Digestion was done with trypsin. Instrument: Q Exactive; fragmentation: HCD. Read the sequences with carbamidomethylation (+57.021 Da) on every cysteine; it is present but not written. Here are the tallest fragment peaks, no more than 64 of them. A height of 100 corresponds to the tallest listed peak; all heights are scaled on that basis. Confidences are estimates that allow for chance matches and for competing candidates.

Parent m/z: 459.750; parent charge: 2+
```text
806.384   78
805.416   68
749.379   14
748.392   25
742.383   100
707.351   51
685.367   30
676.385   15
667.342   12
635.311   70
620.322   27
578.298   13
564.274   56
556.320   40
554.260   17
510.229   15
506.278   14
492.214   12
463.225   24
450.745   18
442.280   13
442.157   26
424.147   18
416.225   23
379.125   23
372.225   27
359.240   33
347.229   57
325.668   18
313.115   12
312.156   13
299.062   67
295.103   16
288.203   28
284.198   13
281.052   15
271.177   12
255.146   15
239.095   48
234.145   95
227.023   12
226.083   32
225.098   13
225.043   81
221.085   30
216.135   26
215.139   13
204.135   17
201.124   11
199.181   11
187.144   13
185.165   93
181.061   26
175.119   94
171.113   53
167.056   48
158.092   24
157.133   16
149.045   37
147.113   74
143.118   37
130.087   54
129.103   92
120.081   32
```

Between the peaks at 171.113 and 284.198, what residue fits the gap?
The interval measures 113.085 and matches leucine or isoleucine (L/I), residue mass 113.084.

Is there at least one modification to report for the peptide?
Negative.

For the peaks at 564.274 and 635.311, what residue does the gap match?
The gap comes to 71.037. The residue that fits is alanine (A), residue mass 71.037.

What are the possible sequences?
IGLATSNSR
Match confidence: 0.90

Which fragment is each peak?
143.118 (a(2)); 158.092 (y(1)-NH3); 171.113 (b(2)); 175.119 (y(1)); 284.198 (b(3)); 450.745 (prec-H2O^2); 463.225 (y(4)); 564.274 (y(5)); 635.311 (y(6)); 748.392 (y(7)); 805.416 (y(8))